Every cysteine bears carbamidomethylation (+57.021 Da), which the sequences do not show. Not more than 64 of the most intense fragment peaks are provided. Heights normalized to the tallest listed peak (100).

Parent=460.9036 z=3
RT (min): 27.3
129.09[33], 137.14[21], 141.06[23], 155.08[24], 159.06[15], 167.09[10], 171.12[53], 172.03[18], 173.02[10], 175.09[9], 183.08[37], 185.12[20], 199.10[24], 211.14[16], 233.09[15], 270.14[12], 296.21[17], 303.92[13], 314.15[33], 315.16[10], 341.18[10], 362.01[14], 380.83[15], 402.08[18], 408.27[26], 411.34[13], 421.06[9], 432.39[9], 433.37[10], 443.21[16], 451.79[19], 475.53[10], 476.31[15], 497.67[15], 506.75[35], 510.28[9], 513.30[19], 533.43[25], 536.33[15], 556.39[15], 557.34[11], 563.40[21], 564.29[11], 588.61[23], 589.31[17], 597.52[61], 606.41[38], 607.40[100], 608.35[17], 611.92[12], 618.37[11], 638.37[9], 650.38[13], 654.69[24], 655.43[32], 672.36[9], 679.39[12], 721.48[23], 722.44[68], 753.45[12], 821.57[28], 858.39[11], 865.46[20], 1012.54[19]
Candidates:
1. ASPLFSQHTAADK[+8.0142], 99%
Modified residues: a heavy SILAC label on K13; Calculated mass: 1379.6925 Da; Share of listed intensity explained: 27%; Cleavages seen: 10 of 12; From protein: Pre-rRNA-processing protein TSR1 homolog (TSR1, Q2NL82); Protein's organism: Homo sapiens; Residues the ladder does not order: S6-Q7, T9-A10
Peak labels: y(1)-H2O at 137.14 | b(2)-H2O at 141.06 | y(1) at 155.08 | b(2) at 159.06 | y(3)^2 at 171.12 | y(2) at 270.14 | y(3) at 341.18 | y(8)^2 at 433.37 | y(9)^2 at 506.75 | y(5) at 513.30 | b(11)^2 at 556.39 | y(10)^2 at 563.40 | y(11)^2 at 611.92 | y(6) at 650.38 | y(12)^2 at 655.43 | y(8) at 865.46 | y(9) at 1012.54

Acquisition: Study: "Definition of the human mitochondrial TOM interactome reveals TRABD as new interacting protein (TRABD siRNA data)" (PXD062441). Sample source (organism): Homo sapiens. The sample: strain: HEK293 Flp-In T-REx; material: whole cell lysate; medium: SILAC DMEM high glucose with 10% dialyzed FBS; time: 72 h after siRNA transfection; silac mix: TRABD siRNA versus non-targeting siRNA. Enzymatic digestion was performed using trypsin. Instrument used: Orbitrap Ascend. Fragmentation used: HCD. Fragment masses are of low resolution, good to about 0.5 m/z.